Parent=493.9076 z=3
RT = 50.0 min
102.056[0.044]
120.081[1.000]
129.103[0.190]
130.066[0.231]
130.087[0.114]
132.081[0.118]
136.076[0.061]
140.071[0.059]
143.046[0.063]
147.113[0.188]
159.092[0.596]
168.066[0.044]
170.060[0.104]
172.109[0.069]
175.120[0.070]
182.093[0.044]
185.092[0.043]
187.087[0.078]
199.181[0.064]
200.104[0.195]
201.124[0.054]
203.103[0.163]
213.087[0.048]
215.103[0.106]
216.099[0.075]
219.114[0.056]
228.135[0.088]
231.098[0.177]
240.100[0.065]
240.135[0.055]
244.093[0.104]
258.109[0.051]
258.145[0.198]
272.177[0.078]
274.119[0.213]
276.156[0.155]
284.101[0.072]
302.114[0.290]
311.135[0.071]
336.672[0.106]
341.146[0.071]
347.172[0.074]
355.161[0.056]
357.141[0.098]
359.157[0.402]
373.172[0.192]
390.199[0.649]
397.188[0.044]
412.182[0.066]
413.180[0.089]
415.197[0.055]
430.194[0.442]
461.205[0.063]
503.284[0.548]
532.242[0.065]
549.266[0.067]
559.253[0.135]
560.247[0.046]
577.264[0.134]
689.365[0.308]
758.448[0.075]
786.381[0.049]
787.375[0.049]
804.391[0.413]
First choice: TEQAFVDWINEK [99%]
Modifications: none; Formula: C67H98N16O22; Monoisotopic mass: 1478.7042 Da; Mass error: -2.2 ppm; Share of listed intensity explained: 81%; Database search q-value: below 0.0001; Protein match: protein disulfide-isomerase (FUG_LOCUS122192, A0A2H3HTR9); Organism: Gibberella zeae; Measured neutral mass: 1478.701 Da; Order not shown by the fragments: T1-E2
Ion assignments: immonium F = 120.081; y3+ = 390.199; immonium W = 159.092; y4+ = 503.284; b4+ = 430.194; y6+ = 804.391; b3+ = 359.157; y5+ = 689.365; internal-DW = 302.114; internal-DW-CO = 274.119; y2-H2O+ = 258.145; internal-QA = 200.104; y3-NH3+ = 373.172; y1-H2O+ = 129.103; y1+ = 147.113; b2+ = 231.098; a2+ = 203.103; y2+ = 276.156; b5-H2O+ = 559.253; b5+ = 577.264; y1-NH3+ = 130.087; internal-VD = 215.103; y5-NH3++ = 336.672; internal-NE = 244.093; internal-IN = 228.135; internal-NE-CO = 216.099; internal-QAF = 347.172; b3-H2O+ = 341.146; internal-QA-CO = 172.109; a5+ = 549.266; b4-H2O+ = 412.182; internal-EQ-H2O = 240.100; internal-AF = 219.114; internal-DWI = 415.197; internal-EQ = 258.109; y6-H2O+ = 786.381; b2-H2O+ = 213.087; immonium E = 102.056

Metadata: Sample source (organism): Fusarium graminearum. The sample: extract: stress granule-enriched fraction. Protease: trypsin. Instrument: Q Exactive.